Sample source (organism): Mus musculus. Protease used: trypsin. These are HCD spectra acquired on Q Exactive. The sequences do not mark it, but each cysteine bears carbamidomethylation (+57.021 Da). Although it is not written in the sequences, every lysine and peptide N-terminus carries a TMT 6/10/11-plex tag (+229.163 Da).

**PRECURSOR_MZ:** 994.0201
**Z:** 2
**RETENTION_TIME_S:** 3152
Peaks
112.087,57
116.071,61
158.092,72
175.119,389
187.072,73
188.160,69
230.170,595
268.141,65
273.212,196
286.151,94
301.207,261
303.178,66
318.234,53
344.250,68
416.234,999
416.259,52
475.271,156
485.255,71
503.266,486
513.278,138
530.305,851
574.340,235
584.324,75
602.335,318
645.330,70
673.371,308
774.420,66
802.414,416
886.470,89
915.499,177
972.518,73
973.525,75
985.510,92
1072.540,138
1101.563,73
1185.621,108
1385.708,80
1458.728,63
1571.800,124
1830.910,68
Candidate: ADSVAELGEQIDNLQR (very high, 99%)
Formula: C80[13C]4H140N23[15N]O31; Calculated monoisotopic mass: 1986.0221 Da; Precursor error: +1.8 ppm; Explained intensity: 92%; Backbone bonds with an ion: 14 of 15; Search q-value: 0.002; Order not fixed by the main ion series: Q10-I11
Fragment matches: immonium R-NH3 = 112.087, y1-NH3 = 158.092, y1 = 175.119, int(GE) = 187.072, intact tag = 230.170, a1 = 273.212, y2-NH3 = 286.151, b1 = 301.207, y2 = 303.178, b2 = 416.234, y3 = 416.259, a3 = 475.271, b3-H2O = 485.255, b3 = 503.266, y4-NH3 = 513.278, y4 = 530.305, a4 = 574.340, b4-H2O = 584.324, b4 = 602.335, y5 = 645.330, b5 = 673.371, a6 = 774.420, b6 = 802.414, y7 = 886.470, b7 = 915.499, b8 = 972.518, b8 isotope = 973.525, precursor-NH3(2+) = 985.510, y9 = 1072.540, b9 = 1101.563, y10 = 1185.621, y12 = 1385.708